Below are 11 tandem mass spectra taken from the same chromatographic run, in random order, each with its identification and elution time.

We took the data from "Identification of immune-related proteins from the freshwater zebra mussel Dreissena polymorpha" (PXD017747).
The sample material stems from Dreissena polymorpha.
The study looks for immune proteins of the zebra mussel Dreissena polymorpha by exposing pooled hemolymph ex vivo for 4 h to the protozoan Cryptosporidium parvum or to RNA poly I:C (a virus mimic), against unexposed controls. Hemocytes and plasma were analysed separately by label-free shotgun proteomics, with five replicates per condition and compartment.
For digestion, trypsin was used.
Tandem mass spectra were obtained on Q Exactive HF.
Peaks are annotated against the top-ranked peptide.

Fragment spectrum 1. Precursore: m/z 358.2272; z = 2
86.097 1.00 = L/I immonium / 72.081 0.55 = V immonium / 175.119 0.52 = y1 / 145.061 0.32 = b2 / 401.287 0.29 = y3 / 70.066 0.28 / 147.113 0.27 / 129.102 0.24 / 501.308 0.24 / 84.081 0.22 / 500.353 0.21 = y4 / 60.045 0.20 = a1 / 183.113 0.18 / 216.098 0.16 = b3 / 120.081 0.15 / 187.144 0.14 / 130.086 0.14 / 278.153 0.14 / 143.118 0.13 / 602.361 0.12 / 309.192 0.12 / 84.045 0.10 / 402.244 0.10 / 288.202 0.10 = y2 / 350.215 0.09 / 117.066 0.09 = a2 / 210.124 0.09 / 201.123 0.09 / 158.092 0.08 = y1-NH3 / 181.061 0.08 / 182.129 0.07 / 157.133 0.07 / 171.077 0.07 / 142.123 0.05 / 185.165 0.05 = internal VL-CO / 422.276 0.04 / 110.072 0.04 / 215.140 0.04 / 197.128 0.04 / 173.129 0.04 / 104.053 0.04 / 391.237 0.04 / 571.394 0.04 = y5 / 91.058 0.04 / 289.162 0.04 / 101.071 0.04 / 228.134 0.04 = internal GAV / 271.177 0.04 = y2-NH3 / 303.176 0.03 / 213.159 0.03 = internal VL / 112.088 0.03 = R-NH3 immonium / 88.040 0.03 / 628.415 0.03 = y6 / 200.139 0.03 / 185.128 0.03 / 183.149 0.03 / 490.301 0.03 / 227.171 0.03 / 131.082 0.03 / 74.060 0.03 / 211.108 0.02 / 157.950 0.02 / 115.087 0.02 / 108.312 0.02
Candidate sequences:
#1 SGAVLLR (very strong)
Eluted at 32.6 min

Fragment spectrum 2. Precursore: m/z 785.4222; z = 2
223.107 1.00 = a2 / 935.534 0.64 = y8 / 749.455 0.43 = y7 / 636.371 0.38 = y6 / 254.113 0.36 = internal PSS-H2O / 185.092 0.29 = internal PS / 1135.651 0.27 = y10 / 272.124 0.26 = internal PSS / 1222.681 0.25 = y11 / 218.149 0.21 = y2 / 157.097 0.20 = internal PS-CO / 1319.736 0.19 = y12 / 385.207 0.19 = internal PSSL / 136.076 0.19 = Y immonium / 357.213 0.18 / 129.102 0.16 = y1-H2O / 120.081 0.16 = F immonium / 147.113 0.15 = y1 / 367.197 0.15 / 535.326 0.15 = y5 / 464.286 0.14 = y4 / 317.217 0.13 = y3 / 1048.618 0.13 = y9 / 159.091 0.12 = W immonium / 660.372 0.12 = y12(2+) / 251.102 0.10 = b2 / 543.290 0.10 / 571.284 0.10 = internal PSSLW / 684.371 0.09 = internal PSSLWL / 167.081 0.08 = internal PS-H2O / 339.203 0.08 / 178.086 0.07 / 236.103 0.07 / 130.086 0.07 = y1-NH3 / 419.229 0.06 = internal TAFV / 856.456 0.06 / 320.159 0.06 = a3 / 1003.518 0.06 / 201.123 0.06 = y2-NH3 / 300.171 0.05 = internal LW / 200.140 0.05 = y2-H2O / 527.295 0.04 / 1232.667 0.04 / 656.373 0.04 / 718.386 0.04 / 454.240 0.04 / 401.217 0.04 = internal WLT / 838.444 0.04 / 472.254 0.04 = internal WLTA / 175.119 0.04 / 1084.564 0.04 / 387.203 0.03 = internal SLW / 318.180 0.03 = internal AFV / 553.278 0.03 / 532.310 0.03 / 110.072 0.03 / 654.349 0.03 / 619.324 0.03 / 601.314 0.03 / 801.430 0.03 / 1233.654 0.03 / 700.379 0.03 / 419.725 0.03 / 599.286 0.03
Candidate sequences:
#1 SYPSSLWLTAFVAK (very strong)
Eluted at 82.4 min

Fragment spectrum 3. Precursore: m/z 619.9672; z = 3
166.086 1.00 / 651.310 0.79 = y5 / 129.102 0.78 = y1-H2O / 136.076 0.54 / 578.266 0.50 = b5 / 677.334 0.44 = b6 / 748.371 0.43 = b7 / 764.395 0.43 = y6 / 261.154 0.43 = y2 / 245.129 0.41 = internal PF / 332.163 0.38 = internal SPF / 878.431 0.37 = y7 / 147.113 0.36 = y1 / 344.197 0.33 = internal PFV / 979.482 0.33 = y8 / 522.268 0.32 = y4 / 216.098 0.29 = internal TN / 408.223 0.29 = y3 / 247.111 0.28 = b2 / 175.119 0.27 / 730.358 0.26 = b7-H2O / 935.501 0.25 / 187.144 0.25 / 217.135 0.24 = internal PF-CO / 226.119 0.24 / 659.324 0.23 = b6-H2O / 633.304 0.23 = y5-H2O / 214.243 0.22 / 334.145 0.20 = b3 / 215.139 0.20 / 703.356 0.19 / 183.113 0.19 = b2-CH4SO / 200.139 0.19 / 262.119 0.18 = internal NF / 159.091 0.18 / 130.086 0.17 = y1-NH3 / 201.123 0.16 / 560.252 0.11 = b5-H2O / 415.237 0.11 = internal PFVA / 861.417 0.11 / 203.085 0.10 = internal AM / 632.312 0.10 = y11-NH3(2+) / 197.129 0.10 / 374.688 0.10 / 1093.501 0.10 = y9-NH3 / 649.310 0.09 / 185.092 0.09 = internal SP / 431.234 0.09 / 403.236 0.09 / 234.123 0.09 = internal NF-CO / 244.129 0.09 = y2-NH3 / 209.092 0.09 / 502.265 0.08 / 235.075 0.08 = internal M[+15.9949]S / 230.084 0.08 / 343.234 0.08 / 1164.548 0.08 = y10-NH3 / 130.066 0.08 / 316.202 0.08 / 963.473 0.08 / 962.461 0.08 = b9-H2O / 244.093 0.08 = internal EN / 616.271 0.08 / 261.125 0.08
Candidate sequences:
#1 VM[+15.9949]SPFVAMTNIENFNK (very strong)
Eluted at 76.8 min

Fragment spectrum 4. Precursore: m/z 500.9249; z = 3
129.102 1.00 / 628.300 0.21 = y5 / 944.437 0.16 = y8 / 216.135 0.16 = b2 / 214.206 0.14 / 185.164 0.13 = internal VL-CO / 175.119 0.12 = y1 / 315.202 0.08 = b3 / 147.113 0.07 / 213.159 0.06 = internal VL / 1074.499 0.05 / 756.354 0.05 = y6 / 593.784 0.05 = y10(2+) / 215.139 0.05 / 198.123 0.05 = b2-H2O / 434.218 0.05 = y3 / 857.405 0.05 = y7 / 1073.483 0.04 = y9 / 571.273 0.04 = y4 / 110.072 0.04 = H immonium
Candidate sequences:
#1 SKVLESTQGHQMR (very strong)
Eluted at 14.9 min

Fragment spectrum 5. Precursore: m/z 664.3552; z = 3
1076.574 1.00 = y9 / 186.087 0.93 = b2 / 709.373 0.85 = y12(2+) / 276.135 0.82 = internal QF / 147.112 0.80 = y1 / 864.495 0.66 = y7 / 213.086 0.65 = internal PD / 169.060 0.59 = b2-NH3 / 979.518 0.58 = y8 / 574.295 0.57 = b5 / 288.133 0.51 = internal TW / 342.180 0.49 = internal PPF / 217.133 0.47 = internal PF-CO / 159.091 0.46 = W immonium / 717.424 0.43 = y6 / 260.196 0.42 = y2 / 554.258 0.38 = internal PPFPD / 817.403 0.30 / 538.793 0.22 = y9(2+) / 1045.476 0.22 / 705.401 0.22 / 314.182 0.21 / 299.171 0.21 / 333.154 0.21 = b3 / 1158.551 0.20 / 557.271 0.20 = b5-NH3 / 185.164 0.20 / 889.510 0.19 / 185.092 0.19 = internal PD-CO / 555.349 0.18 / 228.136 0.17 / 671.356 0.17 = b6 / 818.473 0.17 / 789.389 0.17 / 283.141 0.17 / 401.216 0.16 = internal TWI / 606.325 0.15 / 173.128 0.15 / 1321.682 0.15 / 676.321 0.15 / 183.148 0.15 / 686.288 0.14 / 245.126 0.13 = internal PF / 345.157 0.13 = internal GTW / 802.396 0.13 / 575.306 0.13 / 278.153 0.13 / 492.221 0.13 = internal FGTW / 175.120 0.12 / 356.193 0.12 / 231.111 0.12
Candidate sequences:
#1 GQFQLPPFPDFGTWIIK (very strong)
Eluted at 89.7 min

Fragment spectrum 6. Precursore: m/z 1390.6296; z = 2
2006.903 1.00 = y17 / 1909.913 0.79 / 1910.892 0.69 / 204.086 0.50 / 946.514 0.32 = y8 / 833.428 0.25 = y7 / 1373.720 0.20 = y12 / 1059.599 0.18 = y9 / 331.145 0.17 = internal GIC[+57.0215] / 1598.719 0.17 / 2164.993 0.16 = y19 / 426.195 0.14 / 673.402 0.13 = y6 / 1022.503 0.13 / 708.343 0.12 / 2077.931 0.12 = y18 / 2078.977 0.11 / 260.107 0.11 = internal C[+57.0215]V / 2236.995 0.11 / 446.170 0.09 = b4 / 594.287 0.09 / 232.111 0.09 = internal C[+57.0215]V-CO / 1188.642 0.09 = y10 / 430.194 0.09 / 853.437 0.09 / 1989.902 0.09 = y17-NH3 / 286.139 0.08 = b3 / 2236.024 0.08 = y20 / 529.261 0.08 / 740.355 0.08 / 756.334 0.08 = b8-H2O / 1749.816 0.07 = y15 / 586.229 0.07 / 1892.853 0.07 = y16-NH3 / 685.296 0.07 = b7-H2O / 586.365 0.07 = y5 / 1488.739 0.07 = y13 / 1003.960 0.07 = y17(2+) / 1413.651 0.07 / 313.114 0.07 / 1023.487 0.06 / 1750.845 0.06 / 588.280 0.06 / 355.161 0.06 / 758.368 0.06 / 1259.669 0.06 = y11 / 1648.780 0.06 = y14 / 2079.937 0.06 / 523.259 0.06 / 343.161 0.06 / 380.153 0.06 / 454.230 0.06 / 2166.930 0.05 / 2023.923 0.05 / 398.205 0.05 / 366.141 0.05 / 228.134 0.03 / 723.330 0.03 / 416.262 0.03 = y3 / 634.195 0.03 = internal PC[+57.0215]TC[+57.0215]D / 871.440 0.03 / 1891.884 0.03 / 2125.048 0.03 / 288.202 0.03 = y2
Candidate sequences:
#1 DGIC[+57.0215]VASAPC[+57.0215]TC[+57.0215]DNAEILC[+57.0215]SGLQLR (very strong)
Eluted at 77.6 min

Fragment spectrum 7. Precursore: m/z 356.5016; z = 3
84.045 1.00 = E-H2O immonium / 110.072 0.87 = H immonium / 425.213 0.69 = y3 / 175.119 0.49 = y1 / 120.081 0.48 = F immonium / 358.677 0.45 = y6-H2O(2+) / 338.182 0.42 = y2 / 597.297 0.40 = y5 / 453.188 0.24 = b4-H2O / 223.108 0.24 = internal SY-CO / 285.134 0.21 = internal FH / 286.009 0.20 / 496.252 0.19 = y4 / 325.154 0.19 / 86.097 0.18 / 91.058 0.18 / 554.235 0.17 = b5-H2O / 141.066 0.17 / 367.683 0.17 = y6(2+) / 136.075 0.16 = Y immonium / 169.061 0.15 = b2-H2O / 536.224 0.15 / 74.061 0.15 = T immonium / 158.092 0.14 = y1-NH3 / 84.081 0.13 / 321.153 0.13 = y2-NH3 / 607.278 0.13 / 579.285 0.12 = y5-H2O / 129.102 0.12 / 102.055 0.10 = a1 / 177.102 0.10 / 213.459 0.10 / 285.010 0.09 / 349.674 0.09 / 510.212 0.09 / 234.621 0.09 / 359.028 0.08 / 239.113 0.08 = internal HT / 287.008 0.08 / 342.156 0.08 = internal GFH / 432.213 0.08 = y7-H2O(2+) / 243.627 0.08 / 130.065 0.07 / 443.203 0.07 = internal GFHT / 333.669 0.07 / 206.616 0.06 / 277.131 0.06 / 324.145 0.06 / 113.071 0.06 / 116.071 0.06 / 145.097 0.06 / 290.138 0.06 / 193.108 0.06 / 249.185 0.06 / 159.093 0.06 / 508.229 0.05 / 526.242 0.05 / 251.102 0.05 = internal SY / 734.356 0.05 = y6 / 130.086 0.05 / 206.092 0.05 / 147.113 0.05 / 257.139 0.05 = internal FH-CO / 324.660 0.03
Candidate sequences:
#1 EGFHTASYR (very strong)
Eluted at 21.8 min

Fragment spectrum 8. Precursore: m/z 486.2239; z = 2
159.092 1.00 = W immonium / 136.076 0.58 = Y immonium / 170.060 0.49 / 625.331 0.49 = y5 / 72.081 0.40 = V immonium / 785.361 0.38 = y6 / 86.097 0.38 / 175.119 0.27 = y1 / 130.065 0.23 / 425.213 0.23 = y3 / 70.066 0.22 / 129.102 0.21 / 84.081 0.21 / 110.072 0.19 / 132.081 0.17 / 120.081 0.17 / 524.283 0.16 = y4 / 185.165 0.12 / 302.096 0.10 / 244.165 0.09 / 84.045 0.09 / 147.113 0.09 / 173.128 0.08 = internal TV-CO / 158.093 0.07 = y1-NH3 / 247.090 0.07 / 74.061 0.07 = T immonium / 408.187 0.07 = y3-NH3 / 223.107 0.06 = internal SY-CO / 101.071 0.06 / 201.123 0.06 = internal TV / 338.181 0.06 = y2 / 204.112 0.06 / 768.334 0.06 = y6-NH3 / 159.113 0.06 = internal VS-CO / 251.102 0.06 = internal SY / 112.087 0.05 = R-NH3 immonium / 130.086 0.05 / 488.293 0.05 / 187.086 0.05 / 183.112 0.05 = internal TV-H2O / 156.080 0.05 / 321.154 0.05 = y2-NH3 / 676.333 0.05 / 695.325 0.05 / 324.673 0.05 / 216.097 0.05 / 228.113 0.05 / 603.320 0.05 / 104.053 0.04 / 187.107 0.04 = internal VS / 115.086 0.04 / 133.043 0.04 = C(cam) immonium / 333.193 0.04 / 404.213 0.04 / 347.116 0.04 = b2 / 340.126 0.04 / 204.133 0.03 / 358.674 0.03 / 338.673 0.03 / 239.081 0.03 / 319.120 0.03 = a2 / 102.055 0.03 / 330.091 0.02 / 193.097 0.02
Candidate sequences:
#1 WC[+57.0215]TVSYR (very strong)
Eluted at 38.8 min

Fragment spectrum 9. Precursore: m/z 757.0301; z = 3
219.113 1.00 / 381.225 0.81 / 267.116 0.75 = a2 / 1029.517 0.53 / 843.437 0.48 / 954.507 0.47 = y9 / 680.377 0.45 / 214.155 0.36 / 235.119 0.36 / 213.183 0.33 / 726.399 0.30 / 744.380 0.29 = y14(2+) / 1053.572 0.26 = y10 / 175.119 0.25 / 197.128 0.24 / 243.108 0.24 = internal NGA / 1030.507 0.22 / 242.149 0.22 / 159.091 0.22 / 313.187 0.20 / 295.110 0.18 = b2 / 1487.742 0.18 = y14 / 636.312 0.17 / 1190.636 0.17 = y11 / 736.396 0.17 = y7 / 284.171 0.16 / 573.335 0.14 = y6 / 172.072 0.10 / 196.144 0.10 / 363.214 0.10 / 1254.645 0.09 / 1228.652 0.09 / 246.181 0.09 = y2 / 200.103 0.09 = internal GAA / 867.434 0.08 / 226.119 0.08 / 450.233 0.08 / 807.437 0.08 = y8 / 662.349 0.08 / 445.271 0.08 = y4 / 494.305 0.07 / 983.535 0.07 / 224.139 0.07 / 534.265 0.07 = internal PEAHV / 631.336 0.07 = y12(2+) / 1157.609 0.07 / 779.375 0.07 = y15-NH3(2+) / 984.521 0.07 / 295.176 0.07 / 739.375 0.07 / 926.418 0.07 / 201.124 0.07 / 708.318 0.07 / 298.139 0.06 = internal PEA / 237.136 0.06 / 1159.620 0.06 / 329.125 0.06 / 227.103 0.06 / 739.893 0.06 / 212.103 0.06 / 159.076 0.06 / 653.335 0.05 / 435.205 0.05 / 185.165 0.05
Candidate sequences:
#1 YMNGAASSPEAHVFAYGAAQVK (very strong)
Eluted at 54.1 min

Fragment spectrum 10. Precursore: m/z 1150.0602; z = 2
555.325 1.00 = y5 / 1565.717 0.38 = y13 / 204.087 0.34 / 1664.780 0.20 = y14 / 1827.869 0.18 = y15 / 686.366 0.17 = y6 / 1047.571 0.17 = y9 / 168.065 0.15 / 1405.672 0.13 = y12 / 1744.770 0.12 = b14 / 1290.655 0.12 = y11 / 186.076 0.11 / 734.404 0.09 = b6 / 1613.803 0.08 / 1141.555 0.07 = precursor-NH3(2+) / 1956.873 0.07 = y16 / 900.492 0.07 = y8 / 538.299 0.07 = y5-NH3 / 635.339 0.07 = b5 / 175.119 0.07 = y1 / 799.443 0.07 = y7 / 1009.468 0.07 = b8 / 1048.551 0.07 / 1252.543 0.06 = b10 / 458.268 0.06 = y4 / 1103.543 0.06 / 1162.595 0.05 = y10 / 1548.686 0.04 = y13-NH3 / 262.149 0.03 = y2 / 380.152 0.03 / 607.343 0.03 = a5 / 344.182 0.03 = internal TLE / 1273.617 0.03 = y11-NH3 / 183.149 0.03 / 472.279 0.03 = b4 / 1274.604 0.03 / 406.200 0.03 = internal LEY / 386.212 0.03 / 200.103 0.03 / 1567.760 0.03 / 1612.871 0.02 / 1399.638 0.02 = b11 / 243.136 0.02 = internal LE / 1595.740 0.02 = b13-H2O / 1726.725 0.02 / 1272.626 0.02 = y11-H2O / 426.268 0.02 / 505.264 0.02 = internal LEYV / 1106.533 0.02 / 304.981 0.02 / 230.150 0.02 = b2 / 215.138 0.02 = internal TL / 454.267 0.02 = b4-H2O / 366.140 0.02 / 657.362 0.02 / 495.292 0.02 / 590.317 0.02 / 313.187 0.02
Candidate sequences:
#1 KTLEYVC[+57.0215]DQDFTLMPPVSR (very strong)
Eluted at 69.3 min

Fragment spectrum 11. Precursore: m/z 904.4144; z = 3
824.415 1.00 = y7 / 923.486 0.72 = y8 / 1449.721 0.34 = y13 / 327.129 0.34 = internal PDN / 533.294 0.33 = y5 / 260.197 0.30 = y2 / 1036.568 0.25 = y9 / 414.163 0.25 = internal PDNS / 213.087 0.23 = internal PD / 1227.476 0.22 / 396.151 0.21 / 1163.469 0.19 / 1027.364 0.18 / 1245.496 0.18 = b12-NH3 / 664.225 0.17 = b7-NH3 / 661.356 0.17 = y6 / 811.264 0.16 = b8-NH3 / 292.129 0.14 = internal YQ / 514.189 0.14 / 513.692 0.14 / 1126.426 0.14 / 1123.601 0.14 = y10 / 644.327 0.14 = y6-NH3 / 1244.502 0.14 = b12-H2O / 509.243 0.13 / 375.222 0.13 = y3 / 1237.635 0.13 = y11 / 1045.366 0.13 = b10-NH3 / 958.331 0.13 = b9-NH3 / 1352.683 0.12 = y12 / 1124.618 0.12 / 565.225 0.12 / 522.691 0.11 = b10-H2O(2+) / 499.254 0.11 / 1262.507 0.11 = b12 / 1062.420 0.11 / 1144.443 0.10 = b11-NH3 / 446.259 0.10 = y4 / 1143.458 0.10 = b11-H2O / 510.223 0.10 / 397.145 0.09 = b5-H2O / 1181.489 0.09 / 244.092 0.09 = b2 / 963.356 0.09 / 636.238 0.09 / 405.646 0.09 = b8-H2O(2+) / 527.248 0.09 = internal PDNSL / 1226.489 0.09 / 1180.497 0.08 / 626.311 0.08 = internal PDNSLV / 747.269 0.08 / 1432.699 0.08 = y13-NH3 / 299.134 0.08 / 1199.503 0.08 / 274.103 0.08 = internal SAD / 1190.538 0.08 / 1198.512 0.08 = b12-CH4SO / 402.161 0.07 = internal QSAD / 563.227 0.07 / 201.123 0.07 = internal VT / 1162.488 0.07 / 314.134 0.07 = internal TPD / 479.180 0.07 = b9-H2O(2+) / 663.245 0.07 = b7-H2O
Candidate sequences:
#1 QDGGGEHM[+15.9949]FSVTPDNSLVYQSADLK (very strong)
Eluted at 61.3 min